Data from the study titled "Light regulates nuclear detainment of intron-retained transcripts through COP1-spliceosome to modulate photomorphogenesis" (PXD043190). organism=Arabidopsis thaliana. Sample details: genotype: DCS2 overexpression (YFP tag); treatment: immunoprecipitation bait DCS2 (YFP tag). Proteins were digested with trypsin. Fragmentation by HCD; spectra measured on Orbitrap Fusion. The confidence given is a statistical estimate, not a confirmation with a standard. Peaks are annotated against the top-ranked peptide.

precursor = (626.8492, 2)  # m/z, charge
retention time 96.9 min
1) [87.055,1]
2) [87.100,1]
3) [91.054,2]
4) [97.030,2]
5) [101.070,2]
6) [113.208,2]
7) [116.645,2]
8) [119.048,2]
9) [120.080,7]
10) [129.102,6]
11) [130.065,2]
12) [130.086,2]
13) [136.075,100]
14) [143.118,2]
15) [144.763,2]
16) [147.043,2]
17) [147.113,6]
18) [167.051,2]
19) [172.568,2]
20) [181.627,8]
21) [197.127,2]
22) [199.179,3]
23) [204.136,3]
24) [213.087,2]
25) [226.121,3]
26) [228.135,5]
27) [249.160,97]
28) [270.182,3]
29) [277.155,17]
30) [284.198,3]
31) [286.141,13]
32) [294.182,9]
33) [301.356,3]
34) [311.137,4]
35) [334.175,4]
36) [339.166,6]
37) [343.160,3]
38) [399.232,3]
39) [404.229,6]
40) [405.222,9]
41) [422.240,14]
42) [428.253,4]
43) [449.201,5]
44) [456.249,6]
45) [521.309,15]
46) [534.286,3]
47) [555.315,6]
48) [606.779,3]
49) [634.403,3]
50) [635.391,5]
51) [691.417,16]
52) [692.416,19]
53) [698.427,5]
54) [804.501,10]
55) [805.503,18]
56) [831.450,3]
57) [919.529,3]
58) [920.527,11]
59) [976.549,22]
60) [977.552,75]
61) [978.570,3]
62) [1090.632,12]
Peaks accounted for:
  147.113 y1 +K
  294.182 y2 +F
  422.240 y3 +Q
  521.309 y4 +V
  634.403 y5 +L
  691.417 y6 +G
  804.501 y7 +L
  919.529 y8 +D
  976.549 y9 +G
  277.155 b2 +YL
  334.175 b3 +G
  449.201 b4 +D
  831.450 b8
  129.102 y1-H2O
  130.086 y1-NH3
  404.229 y3-H2O
  249.160 a2
  228.135 VQ internal
  270.182 GLV internal
  284.198 LGL internal
  286.141 LGD internal
  343.160 GDLG internal
  101.070 imm Q
  120.080 imm F
  136.075 imm Y
Candidate peptides:
  YLGDLGLVQFK (prob. 0.99)
PTMs: none
Formula: C60H93N13O16
Intensity explained: 61%
Termini: one end was not made by the enzyme
Order not shown by the fragments: Y1-L2